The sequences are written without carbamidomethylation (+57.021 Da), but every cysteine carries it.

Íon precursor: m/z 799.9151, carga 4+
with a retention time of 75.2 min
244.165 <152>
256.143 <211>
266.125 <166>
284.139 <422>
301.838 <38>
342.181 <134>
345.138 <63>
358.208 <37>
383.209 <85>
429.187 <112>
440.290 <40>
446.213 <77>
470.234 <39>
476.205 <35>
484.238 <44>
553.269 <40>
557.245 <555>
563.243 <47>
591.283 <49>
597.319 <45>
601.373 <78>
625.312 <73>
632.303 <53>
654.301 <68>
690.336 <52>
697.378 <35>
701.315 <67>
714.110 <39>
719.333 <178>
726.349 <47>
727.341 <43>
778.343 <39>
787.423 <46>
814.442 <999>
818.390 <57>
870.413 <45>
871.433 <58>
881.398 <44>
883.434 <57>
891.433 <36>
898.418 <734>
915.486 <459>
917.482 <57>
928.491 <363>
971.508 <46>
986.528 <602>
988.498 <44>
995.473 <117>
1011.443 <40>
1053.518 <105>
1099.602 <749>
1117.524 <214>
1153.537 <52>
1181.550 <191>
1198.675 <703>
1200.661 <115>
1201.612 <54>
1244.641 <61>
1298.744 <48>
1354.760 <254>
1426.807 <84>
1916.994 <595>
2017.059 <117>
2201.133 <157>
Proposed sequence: YQHQPPFPWVSGAEFAGVVLATPSGSKNPK, confident
Modified residues: none; Elemental formula: C149H218N38O41; Mass error: +5.4 ppm; Intensity explained: 73%; Backbone bonds with an ion: 15 of 29; Species: Sordaria macrospora; Order not fixed by the main ion series: Y1-H3, P6-F7, S11-A16, G17-V18, P23-K27, P29-K30
Ion assignments:
* 244.17 = y2
* 256.14 = int. PW-28
* 266.13 = int. QH
* 284.14 = int. PW
* 342.18 = int. PPF
* 345.14 = int. SGAE
* 358.21 = y3
* 383.21 = int. PWV
* 429.19 = b3
* 557.25 = b4
* 591.28 = b9^2
* 625.31 = int. PPFPW
* 632.30 = b10-17^2
* 654.30 = b5
* 814.44 = y8
* 881.40 = b7-17
* 898.42 = b7
* 915.49 = y9
* 986.53 = y10
* 995.47 = b8
* 1099.60 = y11
* 1181.55 = b9
* 1198.68 = y12
* 1354.76 = y14
* 1916.99 = y20

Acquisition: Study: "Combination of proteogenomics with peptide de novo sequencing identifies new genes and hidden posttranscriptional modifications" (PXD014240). The specimen is from Sordaria macrospora. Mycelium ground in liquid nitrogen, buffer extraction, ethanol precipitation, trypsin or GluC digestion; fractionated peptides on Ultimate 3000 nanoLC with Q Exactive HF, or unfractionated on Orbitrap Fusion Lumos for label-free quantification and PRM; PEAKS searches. Sample conditions: strain: R19027 (wild type); genotype: wild type; genome: PRJNA391581; material: mycelium; time: 7 days; medium: BMM liquid medium; method: trypsin digestion, pH 8. Digestion of the proteins employed trypsin.